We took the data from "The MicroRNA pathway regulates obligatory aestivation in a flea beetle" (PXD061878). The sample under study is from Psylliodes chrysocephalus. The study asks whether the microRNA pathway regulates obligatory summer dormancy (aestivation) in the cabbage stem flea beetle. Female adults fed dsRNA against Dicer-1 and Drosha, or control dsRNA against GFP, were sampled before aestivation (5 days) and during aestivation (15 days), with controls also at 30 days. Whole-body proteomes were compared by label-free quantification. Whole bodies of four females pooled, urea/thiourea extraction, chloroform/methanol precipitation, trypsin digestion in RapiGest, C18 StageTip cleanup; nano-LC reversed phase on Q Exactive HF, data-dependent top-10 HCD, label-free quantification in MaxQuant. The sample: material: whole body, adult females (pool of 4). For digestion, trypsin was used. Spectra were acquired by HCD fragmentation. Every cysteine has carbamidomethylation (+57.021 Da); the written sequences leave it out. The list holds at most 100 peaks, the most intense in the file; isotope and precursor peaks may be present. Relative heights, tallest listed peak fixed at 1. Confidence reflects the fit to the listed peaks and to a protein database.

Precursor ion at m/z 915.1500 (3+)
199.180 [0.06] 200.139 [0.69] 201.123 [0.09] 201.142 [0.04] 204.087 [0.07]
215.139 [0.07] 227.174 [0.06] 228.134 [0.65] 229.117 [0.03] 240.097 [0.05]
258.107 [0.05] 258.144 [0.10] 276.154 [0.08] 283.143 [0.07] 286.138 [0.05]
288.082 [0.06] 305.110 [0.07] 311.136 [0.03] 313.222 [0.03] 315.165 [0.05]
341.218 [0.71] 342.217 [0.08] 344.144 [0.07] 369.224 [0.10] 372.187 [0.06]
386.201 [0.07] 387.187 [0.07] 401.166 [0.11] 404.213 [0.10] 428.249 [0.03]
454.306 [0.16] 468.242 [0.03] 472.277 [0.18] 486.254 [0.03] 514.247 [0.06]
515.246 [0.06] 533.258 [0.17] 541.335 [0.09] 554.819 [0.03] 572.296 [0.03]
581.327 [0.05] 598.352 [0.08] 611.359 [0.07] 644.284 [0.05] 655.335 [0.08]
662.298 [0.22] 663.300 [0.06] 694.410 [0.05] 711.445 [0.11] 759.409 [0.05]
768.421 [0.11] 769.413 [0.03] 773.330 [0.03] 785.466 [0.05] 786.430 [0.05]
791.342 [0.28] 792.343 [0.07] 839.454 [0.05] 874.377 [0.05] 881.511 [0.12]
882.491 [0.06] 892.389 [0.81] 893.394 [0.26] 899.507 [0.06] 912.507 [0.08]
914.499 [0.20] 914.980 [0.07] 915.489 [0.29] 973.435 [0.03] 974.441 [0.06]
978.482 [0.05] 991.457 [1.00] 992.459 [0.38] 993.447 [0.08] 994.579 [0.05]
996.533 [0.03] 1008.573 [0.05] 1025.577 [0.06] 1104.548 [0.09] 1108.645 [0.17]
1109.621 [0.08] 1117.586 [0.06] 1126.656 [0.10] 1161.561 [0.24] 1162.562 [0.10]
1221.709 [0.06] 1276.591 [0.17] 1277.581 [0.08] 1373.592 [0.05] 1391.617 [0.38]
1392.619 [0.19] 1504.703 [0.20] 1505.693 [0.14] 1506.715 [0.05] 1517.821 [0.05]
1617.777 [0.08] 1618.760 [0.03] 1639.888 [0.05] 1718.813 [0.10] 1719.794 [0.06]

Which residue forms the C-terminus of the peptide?
Lysine (K).

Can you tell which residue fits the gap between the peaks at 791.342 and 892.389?
The residue matching the gap of 101.047 is threonine (T), residue mass 101.048.

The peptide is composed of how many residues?
The peptide is 25 residues long.

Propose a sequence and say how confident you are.
NILLSGINSLTILDDGIVTEEEQEK
Confidence in the match: 99%
Next best: none found

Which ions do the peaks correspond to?
991.46 y8 | 892.39 y7 | 341.22 b3 | 200.14 a2 | 228.13 b2 | 1391.62 y12 | 992.46 y8 M+1 | 791.34 y6 | 893.39 y7 M+1 | 1161.56 y10 | 662.30 y5 | 1504.70 y13 | 1392.62 y12 M+1 | 1108.65 b11-H2O | 533.26 y4 | 1276.59 y11 | 454.31 b4 | 401.17 internal LDDG | 711.45 b7 | 404.21 y3 | 1126.66 b11 | 1162.56 y10 M+1 | 258.14 y2-H2O | 1104.55 y9 | 541.34 b5 | 201.12 internal LS | 1109.62 b11-NH3 | 598.35 b6 | 1617.78 y14 | 912.51 b9 | 276.15 y2 | 344.14 internal LDD | 792.34 y6 M+1 | 215.14 internal LT | 386.20 y3-H2O | 387.19 y3-NH3 | 227.17 internal IL | 663.30 y5 M+1 | 372.19 internal SGIN | 288.08 internal DDG | 515.25 y4-H2O | 199.18 internal IL-CO | 1221.71 b12-H2O | 974.44 y8-NH3 | 874.38 y7-H2O | 286.14 internal DGI | 315.17 internal INS | 581.33 b6-NH3 | 258.11 internal EQ | 240.10 internal EQ-H2O | 694.41 b7-NH3 | 1639.89 b16 | 644.28 y5-H2O | 1373.59 y12-H2O | 1008.57 b10-NH3 | 201.14 a2 M+1 | 773.33 y6-H2O | 229.12 internal LD | 428.25 internal INSL | 313.22 a3

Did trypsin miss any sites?
Missed sites: 0.

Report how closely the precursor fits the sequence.
The theoretical m/z is 915.1464, which gives an error of +3.9 ppm.